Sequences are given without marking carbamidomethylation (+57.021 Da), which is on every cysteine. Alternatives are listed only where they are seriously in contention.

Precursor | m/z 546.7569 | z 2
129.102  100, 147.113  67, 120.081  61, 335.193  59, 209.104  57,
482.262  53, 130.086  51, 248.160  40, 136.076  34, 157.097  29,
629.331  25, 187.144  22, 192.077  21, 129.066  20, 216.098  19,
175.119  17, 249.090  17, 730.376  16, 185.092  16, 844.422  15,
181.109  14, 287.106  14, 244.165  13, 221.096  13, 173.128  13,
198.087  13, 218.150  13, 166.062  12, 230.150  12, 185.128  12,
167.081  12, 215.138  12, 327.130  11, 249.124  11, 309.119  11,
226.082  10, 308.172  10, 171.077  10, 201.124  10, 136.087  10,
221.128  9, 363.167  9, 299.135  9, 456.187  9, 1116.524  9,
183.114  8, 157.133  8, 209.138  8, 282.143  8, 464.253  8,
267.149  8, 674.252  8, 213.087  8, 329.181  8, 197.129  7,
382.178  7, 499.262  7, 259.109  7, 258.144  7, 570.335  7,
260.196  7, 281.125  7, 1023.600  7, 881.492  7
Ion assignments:
m/z 147.113: y1
m/z 248.160: y2
m/z 335.193: y3
m/z 482.262: y4
m/z 629.331: y5
m/z 730.376: y6
m/z 844.422: y7
m/z 249.090: b2
m/z 129.102: y1-H2O
m/z 130.086: y1-NH3
m/z 230.150: y2-H2O
m/z 464.253: y4-H2O
m/z 185.092: b2-CH4SO
m/z 299.135: b3-CH4SO
m/z 221.096: a2
m/z 363.167: NTF internal
m/z 382.178: FFS internal
m/z 120.081: F immonium
Rank 1: M(ox)TNTFFSTK (0.99)
Formula: C48H73N11O16S | Error: +3.2 ppm | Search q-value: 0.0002 | From protein: Modulator of DNA gyrase family protein (TDE_1309, Q73N47) | Organism: Treponema denticola | Measured neutral mass: 1091.499 Da | Residues the ladder does not order: M1-T2

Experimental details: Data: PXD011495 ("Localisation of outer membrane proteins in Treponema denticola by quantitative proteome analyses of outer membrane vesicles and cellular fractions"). Sample origin: Treponema denticola ATCC 35405. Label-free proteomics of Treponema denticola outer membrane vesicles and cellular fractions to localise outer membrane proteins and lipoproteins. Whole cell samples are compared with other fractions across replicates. Experimental condition: strain: ATCC 35405. Protein cleavage by trypsin. The instrument in this experiment was Q Exactive.